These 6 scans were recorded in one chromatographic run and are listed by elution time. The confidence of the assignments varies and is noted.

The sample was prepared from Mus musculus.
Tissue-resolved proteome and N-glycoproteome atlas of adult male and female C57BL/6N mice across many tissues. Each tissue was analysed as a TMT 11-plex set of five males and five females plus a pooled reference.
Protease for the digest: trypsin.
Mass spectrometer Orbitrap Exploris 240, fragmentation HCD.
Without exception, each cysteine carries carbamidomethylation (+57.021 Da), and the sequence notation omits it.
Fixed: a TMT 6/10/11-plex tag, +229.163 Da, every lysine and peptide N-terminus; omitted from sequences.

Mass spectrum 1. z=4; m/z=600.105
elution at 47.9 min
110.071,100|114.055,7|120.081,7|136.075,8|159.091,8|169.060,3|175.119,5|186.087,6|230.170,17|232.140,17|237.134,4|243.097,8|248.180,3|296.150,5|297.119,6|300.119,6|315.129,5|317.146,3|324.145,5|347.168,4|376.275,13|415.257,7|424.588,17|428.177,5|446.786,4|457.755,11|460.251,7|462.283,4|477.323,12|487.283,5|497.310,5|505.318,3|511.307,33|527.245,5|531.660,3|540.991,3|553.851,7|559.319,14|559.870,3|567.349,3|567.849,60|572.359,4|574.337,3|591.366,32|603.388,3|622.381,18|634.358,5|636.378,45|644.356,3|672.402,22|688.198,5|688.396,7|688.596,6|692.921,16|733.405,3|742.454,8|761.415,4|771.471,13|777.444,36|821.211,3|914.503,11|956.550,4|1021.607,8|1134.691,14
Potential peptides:
  KYAAELHLVHWNTK (99%)
Elemental formula: C104[13C]12H180N25[15N]3O26 | Calculated mass: 2396.3937 Da | Order not shown by the fragments: K1-A4
What each peak is:
imm. H: 110.071
imm. Y: 136.075
imm. W: 159.091
cleaved tag: 230.170
internal-VH: 237.134
internal-HW-CO: 296.150
internal-HW: 324.145
y1: 376.275
b7 3+: 424.588
b4 2+: 446.786
y5 2+: 457.755
b8 3+: 462.283
y2: 477.323
b5 2+: 511.307
b10 3+: 540.991
b6 2+: 567.849
y3-NH3: 574.337
y3: 591.366
b7 2+: 636.378
b8 2+: 692.921
b9 2+: 742.454
y4: 777.444
y5: 914.503
b5: 1021.607
b6: 1134.691

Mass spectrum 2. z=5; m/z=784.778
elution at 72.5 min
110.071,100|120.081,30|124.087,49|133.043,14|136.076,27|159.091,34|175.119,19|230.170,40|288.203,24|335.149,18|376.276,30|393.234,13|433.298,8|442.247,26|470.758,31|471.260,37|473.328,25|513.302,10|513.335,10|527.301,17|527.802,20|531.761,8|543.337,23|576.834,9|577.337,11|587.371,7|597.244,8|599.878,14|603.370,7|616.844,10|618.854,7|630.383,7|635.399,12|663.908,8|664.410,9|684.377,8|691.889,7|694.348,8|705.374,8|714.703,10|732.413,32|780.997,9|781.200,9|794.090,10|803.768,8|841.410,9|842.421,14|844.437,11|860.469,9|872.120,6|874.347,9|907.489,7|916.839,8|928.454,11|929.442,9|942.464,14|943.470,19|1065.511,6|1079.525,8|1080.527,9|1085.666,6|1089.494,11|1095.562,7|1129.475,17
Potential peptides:
  RPYGVGLLIAGYDDMGPHIFQTCPSANYFDCR (90%)
Elemental formula: C172[13C]4H260N45[15N]O50S3 | Calculated mass: 3918.8483 Da | Order not shown by the fragments: R1-L8, Y12-D14, M15-H18, I19-C23, P24-A26, N27-Y28, F29-D30
What each peak is:
imm. H: 110.071
imm. F: 120.081
imm. C(cam): 133.043
imm. Y: 136.076
y1: 175.119
cleaved tag: 230.170
y2: 335.149
b8 2+: 543.337
y4: 597.244
b9 2+: 599.878
b10 2+: 635.399
b11 2+: 663.908
b11 2+ iso1: 664.410
b18 3+: 714.703
b14 2+: 860.469
y6: 874.347
b8: 1085.666
y9: 1129.475
Probable second peptide in the scan: YPIEHGIITNWDDMEKIWHHTFYNELR [z=5] - y2 288.203, b3 603.370, y5 694.348, b4 732.413, y7 942.464, y8 1079.525

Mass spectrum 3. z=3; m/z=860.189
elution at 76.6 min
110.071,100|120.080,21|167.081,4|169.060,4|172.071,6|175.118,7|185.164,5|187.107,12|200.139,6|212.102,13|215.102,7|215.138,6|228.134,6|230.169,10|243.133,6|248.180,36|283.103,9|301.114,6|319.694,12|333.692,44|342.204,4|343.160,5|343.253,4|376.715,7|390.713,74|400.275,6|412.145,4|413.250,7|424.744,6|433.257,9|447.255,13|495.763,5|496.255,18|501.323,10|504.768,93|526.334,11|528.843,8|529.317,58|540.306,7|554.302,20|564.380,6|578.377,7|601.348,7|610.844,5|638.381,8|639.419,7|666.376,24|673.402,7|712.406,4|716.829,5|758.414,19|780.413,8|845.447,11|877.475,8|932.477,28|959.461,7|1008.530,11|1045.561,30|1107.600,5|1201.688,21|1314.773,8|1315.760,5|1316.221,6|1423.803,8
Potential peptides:
  LLDKAGVPPGVINIVFGTGPR (60%)
What each peak is:
imm. F: 120.080
y1: 175.118
cleaved tag: 230.169
b1: 343.253
b6 2+: 528.843
b7 2+: 578.377
y14 2+: 712.406
y14: 1423.803

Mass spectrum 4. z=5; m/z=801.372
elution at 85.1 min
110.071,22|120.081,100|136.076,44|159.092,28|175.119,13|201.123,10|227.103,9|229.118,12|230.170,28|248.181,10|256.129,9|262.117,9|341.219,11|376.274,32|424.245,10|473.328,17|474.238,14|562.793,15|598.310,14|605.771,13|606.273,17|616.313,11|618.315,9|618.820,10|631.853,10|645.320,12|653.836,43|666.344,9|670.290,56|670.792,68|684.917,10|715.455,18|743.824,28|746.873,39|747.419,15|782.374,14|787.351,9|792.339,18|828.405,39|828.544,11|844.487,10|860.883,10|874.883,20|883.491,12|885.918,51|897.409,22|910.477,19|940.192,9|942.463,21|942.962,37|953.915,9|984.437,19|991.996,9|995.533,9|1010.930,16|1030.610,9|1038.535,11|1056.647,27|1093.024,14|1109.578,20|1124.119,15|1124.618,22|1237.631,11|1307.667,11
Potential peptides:
  WNDHDSPEEFNFASDVLDYWAQMEEEGKR (99%)
Elemental formula: C172[13C]8H254N42[15N]2O58S | Calculated mass: 4001.8208 Da | Order not shown by the fragments: W1-D3, P7-E8, N11-A13, S14-D15, Q22-E24, E25-K28
What each peak is:
imm. H: 110.071
imm. F: 120.081
imm. Y: 136.076
imm. W: 159.092
y1: 175.119
internal-LD-CO: 201.123
internal-PE: 227.103
internal-LD: 229.118
cleaved tag: 230.170
internal-FN: 262.117
y5 2+: 424.245
b8 2+: 605.771
b8 2+ iso1: 606.273
y8 2+: 618.315
y8 2+ iso1: 618.820
b3: 645.320
y9 2+: 653.836
b9 2+: 670.290
b9 2+ iso1: 670.792
b10 2+: 743.824
y10 2+: 746.873
b4: 782.374
b11-NH3 2+: 792.339
y11 2+: 828.405
y12 2+: 885.918
b5: 897.409
y13 2+: 942.463
y13 2+ iso1: 942.962
b6: 984.437
y14 2+: 991.996
b15 2+: 1010.930
y16 2+: 1093.024

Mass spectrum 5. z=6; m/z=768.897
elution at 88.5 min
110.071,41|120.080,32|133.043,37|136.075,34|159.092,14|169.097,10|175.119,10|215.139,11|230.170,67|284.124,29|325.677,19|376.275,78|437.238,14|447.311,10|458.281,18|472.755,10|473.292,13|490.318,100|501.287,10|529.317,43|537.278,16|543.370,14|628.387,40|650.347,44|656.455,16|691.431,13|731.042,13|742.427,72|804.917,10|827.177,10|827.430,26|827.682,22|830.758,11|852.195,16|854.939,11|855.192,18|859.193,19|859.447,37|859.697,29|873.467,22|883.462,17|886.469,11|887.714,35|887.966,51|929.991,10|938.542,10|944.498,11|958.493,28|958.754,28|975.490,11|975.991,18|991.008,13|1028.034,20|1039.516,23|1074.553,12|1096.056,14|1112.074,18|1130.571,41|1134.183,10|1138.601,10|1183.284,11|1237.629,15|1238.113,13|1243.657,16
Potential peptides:
  VEAVNMAEGIIHDTETKMEEFKDQLPADECNK (90%)
Elemental formula: C187[13C]16H327N45[15N]4O65S3 | Calculated mass: 4607.3369 Da | Order not shown by the fragments: V1-E2, E8-G9, I11-D13, T14-E29
What each peak is:
imm. H: 110.071
imm. F: 120.080
imm. C(cam): 133.043
cleaved tag: 230.170
internal-PAD: 284.124
y3 2+: 325.677
y1: 376.275
b2: 458.281
y2-NH3: 473.292
y2: 490.318
b3: 529.317
b4: 628.387
y3: 650.347
b5: 742.427
b13 2+: 804.917
b6: 873.467
b7: 944.498
b9: 1130.571
b10: 1243.657

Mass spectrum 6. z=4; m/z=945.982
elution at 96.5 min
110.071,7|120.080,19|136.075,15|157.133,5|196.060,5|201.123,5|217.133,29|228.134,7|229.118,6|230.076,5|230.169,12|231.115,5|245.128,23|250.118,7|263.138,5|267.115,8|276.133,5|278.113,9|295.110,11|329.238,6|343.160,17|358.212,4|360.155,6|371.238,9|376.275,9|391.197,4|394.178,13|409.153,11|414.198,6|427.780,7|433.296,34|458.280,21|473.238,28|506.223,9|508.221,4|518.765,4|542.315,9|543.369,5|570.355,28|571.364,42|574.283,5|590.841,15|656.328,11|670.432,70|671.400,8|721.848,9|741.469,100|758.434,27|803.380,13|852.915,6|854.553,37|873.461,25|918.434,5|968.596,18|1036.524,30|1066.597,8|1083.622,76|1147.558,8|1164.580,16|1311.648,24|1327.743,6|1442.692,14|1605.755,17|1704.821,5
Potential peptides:
  VEIVAINDPFIDLNYMVYMFQYDSTHGK (99%)
Elemental formula: C169[13C]8H264N36[15N]2O49S2 | Calculated mass: 3779.8985 Da | Order not shown by the fragments: P9-F10, I11-Y15
What each peak is:
imm. H: 110.071
imm. F: 120.080
imm. Y: 136.075
internal-ID-CO: 201.123
internal-PF-CO: 217.133
internal-IN: 228.134
internal-ID: 229.118
internal-ND: 230.076
cleaved tag: 230.169
internal-MV: 231.115
internal-PF: 245.128
internal-NY-CO: 250.118
internal-VY: 263.138
internal-YM-CO: 267.115
internal-FQ: 276.133
internal-NY: 278.113
internal-YM: 295.110
b1: 329.238
internal-IND: 343.160
internal-PFI: 358.212
internal-DPF: 360.155
y1: 376.275
internal-LNY: 391.197
internal-YMV: 394.178
internal-NYM: 409.153
internal-AIND: 414.198
y2: 433.296
b2: 458.280
internal-DPFI: 473.238
internal-DLNY: 506.223
internal-NYMV: 508.221
y7 2+: 518.765
a3: 543.369
y3: 570.355
b3: 571.364
y8-NH3 2+: 574.283
y9 2+: 656.328
b4: 670.432
y4: 671.400
y10 2+: 721.848
b5: 741.469
y5: 758.434
y11 2+: 803.380
y12 2+: 852.915
b6: 854.553
y6: 873.461
y13 2+: 918.434
b7: 968.596
y7: 1036.524
b8-NH3: 1066.597
b8: 1083.622
y8-NH3: 1147.558
y8: 1164.580
y9: 1311.648
b10: 1327.743
y10: 1442.692
y11: 1605.755
y12: 1704.821